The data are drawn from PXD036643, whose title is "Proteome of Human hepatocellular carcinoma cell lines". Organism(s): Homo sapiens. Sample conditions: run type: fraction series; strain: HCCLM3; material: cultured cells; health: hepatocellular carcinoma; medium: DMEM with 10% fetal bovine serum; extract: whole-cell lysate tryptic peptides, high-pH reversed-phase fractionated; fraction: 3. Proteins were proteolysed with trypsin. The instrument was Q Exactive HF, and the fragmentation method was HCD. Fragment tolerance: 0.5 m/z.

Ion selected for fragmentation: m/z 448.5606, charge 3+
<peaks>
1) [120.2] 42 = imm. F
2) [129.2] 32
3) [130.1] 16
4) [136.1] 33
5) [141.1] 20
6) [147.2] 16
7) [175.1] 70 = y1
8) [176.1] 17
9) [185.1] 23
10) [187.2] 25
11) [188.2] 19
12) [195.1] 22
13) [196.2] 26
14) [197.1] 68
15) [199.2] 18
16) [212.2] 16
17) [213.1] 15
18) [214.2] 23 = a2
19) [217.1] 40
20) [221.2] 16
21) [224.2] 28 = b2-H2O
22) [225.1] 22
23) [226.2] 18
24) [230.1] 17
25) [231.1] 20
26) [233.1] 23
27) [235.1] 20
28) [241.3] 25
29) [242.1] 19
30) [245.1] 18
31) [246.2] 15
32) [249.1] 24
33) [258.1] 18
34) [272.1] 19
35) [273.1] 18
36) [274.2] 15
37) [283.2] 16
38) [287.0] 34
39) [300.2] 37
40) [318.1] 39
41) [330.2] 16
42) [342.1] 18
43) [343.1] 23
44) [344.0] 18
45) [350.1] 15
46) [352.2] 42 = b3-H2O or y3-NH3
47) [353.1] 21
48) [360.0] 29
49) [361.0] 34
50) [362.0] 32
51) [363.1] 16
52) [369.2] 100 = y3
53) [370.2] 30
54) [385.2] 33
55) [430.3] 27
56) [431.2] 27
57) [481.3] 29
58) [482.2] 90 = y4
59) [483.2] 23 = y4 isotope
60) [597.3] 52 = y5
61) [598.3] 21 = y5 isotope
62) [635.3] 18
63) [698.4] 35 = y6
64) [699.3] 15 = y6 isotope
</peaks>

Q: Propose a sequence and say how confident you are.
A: QLQEFTDLGHR - confident